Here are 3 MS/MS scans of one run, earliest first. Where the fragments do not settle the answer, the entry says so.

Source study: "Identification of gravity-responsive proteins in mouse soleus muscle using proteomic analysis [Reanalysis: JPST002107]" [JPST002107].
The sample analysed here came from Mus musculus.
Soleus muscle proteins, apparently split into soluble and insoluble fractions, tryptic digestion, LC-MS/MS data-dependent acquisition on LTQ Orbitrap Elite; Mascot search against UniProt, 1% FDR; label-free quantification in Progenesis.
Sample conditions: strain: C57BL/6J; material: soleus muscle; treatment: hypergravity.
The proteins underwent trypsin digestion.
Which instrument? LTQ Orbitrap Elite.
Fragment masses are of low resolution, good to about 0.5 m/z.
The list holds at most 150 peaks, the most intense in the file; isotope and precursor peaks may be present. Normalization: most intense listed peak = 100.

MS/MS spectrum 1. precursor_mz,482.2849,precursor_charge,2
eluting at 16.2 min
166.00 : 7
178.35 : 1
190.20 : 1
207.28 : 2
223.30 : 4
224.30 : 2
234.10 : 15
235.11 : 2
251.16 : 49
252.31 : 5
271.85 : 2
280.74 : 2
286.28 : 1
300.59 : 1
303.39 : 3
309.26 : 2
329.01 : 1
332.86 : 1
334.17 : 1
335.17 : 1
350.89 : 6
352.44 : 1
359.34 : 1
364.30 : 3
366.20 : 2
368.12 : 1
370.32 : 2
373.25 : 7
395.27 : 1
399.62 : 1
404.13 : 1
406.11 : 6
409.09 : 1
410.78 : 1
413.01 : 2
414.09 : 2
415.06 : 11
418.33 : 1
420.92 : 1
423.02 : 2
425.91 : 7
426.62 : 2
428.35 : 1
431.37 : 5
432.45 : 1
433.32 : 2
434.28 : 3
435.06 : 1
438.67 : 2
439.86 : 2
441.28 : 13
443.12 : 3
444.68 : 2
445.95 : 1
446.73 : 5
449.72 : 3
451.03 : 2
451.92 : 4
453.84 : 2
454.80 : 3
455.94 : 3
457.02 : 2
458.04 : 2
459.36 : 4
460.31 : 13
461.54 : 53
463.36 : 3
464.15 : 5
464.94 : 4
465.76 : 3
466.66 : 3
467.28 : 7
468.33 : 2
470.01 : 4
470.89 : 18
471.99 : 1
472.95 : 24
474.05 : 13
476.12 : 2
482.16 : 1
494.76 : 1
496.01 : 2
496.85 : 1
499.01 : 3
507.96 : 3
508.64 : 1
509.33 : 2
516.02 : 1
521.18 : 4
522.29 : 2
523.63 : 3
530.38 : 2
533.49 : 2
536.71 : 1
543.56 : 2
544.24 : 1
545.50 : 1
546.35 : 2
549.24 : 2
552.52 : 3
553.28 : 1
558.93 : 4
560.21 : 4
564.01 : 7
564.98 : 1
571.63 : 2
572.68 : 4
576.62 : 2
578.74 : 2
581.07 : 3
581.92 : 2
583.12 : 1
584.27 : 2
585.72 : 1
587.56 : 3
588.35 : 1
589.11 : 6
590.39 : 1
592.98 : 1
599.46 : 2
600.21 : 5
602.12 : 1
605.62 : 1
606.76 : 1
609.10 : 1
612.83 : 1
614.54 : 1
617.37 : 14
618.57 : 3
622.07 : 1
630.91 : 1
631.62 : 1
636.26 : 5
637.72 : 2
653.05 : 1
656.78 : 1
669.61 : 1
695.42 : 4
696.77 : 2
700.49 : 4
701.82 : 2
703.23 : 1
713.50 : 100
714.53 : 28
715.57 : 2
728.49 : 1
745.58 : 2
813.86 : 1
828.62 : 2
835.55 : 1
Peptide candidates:
1. LHLVPAE(cam)K: weak, 45%
2. IHIADGPLK: very weak, 10%
Precursor neutral mass: 962.555 Da
Peak labels (top candidate): 713.50 (y6), 251.16 (b2), 714.53 (y6 13C), 472.95 (p-H2O²⁺), 234.10 (b2-NH3), 695.42 (y6-H2O), 364.30 (b3), 463.36 (b4)

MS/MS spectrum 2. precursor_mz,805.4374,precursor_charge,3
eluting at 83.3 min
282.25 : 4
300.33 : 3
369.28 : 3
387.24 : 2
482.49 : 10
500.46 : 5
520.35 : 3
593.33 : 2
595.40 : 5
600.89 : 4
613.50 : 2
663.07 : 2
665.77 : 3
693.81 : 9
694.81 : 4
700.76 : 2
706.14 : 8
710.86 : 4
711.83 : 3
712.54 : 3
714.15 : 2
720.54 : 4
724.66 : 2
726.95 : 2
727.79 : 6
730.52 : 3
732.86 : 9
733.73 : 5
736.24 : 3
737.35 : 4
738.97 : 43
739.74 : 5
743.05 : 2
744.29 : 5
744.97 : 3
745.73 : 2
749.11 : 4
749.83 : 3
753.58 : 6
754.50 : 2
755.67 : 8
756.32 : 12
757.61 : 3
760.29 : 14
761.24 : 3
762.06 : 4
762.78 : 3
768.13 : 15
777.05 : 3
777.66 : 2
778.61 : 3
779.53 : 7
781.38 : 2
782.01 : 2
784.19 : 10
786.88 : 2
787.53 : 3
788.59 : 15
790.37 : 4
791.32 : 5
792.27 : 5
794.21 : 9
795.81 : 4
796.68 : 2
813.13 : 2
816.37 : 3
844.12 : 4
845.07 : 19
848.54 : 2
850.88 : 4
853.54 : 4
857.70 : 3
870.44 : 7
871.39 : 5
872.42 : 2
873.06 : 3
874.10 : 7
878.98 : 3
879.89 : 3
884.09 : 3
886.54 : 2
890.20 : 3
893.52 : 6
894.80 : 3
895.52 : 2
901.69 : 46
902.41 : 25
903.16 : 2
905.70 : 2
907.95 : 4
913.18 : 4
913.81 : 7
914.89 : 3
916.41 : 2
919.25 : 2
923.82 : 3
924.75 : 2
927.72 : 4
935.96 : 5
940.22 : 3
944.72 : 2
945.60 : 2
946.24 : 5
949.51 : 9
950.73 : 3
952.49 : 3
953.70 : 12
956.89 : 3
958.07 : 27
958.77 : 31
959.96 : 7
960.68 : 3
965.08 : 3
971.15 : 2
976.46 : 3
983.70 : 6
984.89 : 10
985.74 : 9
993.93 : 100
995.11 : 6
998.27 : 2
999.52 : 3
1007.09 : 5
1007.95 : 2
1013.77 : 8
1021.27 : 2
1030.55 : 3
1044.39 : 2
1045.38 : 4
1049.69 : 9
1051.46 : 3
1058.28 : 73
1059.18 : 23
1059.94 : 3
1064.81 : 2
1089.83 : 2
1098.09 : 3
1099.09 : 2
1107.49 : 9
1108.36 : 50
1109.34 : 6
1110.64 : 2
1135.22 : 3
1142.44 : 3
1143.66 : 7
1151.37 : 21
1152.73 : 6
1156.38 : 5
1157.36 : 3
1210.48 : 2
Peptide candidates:
1. LSVEALNSLTGEFKGK(cam)YYPLK: very weak, 25%
2. LSVEALNSLTGEFK(cam)GKYYPLK: very weak, 25%
3. LSVEALNSLTGE(cam)FKGKYYPLK: very weak, 20%
Precursor neutral mass: 2413.290 Da
Peak labels (top candidate): 993.93 (y17²⁺), 1058.28 (y18²⁺), 901.69 (y15²⁺), 738.97 (y19³⁺), 958.07 (y16²⁺), 1151.37 (y20²⁺), 768.13 (y20³⁺), 693.81 (y11²⁺), 1107.49 (y19²⁺), 949.51 (y16-NH3²⁺ or y16-H2O²⁺), 706.14 (y18³⁺), 520.35 (y4)

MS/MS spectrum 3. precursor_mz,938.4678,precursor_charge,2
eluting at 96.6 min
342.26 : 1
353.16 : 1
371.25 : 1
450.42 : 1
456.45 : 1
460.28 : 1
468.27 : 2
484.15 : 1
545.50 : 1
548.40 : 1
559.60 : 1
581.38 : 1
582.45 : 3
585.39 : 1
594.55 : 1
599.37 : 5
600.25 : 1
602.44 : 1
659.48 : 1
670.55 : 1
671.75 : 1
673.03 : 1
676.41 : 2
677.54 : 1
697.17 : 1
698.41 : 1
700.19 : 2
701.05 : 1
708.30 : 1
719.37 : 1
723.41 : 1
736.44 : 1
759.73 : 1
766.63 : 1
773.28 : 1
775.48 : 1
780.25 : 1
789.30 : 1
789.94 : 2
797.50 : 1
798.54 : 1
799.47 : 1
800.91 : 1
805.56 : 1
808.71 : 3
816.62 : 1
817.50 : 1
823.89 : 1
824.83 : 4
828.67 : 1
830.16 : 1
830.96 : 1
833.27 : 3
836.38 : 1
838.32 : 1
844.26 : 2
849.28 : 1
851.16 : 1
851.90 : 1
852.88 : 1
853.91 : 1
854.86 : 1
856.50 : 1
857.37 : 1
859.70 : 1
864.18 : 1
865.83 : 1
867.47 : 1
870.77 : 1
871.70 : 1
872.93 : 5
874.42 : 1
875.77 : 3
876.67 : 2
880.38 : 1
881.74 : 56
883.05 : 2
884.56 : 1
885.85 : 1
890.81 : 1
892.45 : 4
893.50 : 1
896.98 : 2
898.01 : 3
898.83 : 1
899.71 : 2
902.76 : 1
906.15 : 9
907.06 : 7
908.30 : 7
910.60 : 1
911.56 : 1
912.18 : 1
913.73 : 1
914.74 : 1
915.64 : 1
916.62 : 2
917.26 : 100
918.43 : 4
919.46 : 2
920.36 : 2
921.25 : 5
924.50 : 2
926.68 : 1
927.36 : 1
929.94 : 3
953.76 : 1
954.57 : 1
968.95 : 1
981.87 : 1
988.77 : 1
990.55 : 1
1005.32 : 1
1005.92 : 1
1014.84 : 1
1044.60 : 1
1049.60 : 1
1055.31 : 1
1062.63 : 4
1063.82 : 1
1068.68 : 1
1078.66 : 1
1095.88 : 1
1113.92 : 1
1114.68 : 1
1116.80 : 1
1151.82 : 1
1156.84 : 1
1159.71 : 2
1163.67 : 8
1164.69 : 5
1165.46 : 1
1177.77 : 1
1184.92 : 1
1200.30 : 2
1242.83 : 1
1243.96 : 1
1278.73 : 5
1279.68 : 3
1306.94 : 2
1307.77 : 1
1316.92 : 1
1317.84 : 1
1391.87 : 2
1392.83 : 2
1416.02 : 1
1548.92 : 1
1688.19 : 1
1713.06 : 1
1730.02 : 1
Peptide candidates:
1. (carb)-APSWIDTGLSEMRLEK: strong, 85%
PTMs: carbamylation on the N-terminus | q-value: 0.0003 | Precursor neutral mass: 1874.921 Da
Peak labels: 881.74 (y15²⁺), 1163.67 (y10), 1278.73 (y11), 1164.69 (y10 13C), 892.45 (y7), 1062.63 (y9), 1279.68 (y11 13C), 582.45 (y10²⁺), 833.27 (y14²⁺), 676.41 (y5), 893.50 (y7 13C), 677.54 (y5 13C), 1063.82 (y9 13C)